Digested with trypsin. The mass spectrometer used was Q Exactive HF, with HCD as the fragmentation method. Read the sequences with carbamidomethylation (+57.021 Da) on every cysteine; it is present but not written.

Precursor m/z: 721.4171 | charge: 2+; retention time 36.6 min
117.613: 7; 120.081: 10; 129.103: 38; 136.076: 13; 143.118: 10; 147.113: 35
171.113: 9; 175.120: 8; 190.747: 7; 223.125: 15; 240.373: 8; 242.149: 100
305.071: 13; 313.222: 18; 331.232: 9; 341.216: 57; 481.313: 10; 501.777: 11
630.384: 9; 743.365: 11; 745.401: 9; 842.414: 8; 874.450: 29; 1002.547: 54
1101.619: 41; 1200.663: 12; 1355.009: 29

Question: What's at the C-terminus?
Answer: Lysine, written K.

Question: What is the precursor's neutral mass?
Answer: Result 1440.820 Da; calc: (m/z − 1.00728) × 2.

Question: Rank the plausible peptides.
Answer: GAIVVKEDVAEALK
How sure: near certain
Next best: none

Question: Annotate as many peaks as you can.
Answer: 129.103 y1-H2O | 143.118 VA-CO internal | 147.113 y1 | 171.113 VA internal | 242.149 b3 | 313.222 y3-H2O | 331.232 y3 | 341.216 b4 | 501.777 y9(2+) | 630.384 y6 | 745.401 y7 | 874.450 y8 | 1002.547 y9 | 1101.619 y10 | 1200.663 y11

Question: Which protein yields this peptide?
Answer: Formate dehydrogenase (SMACR_02657, A0A8S9A2M9), residues 333 to 346.

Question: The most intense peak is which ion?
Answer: It is b3 at m/z 242.149: the first 3 residues (GAI), charge 1+.